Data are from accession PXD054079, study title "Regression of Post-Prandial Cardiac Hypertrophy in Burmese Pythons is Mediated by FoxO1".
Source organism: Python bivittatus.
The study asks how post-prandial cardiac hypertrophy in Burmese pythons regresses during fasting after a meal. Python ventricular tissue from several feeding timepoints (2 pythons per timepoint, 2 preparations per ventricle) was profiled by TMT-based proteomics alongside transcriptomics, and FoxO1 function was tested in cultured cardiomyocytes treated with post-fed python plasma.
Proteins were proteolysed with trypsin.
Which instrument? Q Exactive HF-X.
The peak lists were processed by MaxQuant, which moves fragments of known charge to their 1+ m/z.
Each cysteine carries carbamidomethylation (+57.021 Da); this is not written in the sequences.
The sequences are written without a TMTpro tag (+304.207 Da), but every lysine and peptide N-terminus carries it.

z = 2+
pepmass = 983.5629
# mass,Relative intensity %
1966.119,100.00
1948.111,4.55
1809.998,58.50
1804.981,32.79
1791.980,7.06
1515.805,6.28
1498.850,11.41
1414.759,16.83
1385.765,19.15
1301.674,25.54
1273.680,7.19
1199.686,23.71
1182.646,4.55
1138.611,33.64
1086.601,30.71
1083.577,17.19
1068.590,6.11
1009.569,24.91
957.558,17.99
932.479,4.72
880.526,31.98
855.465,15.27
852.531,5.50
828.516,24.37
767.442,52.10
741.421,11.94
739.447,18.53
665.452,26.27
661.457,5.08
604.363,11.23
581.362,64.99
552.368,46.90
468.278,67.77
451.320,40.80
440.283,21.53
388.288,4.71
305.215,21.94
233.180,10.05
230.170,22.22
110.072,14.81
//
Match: YLWIEEYLTK 99%
Modifications: only the fixed ones; Chemical formula: C83[13C]14H146N14[15N]4O24; Precursor mass error: +0.2 ppm; Share of listed intensity explained: 78%; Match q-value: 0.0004; Observed mass: 1965.111 Da; Stretches of unproven order: none
Identified fragments: intact tag at 305.215 | a1 at 440.283 | y1 at 451.320 | b1 at 468.278 | y2 at 552.368 | b2 at 581.362 | y3 at 665.452 | a3 at 739.447 | y9-NH3 2+ at 741.421 | b3 at 767.442 | y4 at 828.516 | a4 at 852.531 | b4 at 880.526 | y5 at 957.558 | b5 at 1009.569 | y6-H2O at 1068.590 | y6 at 1086.601 | b6 at 1138.611 | y7 at 1199.686 | a7 at 1273.680 | b7 at 1301.674 | y8 at 1385.765 | b8 at 1414.759 | y9 at 1498.850 | b9 at 1515.805 | prec at 1966.119